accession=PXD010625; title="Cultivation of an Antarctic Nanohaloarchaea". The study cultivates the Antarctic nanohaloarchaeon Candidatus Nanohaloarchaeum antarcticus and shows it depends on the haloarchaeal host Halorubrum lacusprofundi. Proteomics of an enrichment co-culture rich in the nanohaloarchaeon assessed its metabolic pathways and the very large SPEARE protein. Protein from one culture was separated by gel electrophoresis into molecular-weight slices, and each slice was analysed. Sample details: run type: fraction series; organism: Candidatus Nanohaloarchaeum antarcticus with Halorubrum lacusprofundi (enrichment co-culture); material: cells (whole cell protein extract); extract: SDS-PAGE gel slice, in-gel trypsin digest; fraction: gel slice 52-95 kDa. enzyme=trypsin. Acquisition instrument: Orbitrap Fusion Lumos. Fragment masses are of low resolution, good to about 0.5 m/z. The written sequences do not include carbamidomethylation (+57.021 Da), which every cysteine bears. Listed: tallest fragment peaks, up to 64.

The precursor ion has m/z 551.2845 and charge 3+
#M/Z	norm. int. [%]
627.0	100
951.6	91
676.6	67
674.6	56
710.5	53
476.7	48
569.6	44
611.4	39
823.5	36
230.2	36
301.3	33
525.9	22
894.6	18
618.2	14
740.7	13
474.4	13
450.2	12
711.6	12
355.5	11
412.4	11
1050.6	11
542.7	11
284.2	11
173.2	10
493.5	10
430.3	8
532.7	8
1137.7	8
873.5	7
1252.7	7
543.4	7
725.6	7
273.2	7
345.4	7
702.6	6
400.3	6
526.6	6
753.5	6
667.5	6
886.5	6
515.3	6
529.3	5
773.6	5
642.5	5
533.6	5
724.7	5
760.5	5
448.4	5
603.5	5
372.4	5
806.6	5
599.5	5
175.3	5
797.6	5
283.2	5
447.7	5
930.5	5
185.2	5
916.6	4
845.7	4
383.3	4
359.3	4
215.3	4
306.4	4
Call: DGGAVDSVGAIVHEGLR (confidence 99%)
Modified residues: none | Calculated mass: 1650.8325 Da | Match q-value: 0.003 | Precursor neutral mass: 1650.832 Da
Marked peaks:
627.0	y12^2+
951.6	y9
676.6	y13^2+
710.5	y6
476.7	y9^2+
569.6	y11^2+
611.4	y5
823.5	y7
230.2	b3
301.3	b4
525.9	y10^2+
894.6	y8
618.2	y12-H2O^2+
740.7	y15^2+
474.4	y4
711.6	y6 isotope
412.4	y7^2+ or y12-H2O^3+
1050.6	y10
173.2	b2
1137.7	y11
1252.7	y12
273.2	a4
345.4	y3
400.3	b5
667.5	y13-H2O^2+
515.3	b6
806.6	y7-NH3
175.3	y1
283.2	b4-H2O
306.4	y5^2+